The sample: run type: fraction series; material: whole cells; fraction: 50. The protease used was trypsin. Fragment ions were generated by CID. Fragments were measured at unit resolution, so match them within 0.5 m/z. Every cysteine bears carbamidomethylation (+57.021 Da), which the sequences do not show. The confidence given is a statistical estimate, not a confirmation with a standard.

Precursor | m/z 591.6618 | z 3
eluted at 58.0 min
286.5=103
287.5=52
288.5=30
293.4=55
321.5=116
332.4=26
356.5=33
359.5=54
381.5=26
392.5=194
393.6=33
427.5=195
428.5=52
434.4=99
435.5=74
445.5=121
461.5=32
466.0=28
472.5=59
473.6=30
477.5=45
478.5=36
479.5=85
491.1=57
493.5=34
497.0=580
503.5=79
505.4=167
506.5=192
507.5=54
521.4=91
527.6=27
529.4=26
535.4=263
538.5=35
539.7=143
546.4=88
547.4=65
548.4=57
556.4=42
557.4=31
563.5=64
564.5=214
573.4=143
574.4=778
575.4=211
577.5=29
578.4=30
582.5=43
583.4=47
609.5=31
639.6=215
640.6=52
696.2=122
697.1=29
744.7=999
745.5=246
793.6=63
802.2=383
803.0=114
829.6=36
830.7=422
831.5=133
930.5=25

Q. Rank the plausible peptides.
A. LGDPLSIFTGYAHLLR
Probability correct: 99%

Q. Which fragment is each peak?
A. 466.0 y8++ | 497.0 y13+++ | 521.4 y4-NH3 | 539.7 y9++ | 583.4 b6 | 639.6 y11++ | 696.2 y12++ or b7 | 744.7 y13++ | 802.2 y14++ | 829.6 y7 | 830.7 y15++ | 930.5 y8

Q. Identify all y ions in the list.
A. y7, y8, y9, y11, y13, y14 and y15.